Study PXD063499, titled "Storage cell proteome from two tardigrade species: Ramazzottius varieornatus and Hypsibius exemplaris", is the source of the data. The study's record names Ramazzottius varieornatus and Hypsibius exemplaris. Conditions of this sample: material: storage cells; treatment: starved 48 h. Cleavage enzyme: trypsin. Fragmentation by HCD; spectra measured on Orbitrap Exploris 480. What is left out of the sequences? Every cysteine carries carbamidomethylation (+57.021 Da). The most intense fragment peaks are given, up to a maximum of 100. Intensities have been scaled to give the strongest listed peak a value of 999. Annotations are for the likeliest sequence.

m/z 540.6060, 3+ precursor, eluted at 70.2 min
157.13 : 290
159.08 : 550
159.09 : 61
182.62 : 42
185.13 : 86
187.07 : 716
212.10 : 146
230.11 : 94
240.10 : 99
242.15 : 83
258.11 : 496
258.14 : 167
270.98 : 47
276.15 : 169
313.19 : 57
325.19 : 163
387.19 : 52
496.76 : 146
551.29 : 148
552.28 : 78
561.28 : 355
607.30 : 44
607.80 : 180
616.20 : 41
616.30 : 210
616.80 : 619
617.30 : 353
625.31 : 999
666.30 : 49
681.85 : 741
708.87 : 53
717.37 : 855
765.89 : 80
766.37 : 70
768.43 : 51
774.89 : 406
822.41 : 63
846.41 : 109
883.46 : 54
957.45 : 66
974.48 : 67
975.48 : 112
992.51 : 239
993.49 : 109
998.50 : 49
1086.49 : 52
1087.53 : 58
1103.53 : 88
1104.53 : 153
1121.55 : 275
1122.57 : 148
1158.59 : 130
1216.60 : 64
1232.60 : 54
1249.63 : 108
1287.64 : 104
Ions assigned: 276.15 [y2]; 551.29 [y4]; 666.30 [y5]; 822.41 [y6]; 992.51 [y8]; 496.76 [y8^2]; 1121.55 [y9]; 561.28 [y9^2]; 1249.63 [y10]; 625.31 [y10^2]; 681.85 [y11^2]; 717.37 [y12^2]; 774.89 [y13^2]; 187.07 [b2]; 258.11 [b3]; 1216.60 [b11]; 258.14 [y2-18]; 387.19 [y3-17]; 975.48 [y8-17]; 1103.53 [y9-18]; 1104.53 [y9-17]; 552.28 [y9-18^2]; 1232.60 [y10-17]; 616.30 [y10-18^2]; 616.80 [y10-17^2]; 708.87 [y12-17^2]; 765.89 [y13-18^2]; 766.37 [y13-17^2]; 240.10 [b3-18]; 159.08 [a2]; 230.11 [a3]; 157.13 [internal AL-28]; 185.13 [internal AL]; 242.15 [internal LQ]; 313.19 [internal ALQ]
Candidate: ADALQEGIRDFQEK, probability 0.99
Modified residues: none
Elemental formula: C69H110N20O25
Monoisotopic mass: 1618.7951 Da
Share of listed intensity explained: 81%
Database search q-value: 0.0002
From protein: Laminin subunit alpha (RvY_12864-1, A0A1D1VTH3)
Residues: 2296-2309
Taxon: Ramazzottius varieornatus
Observed mass: 1618.796 Da
Order not fixed by the main ion series: G7-I8, E13-K14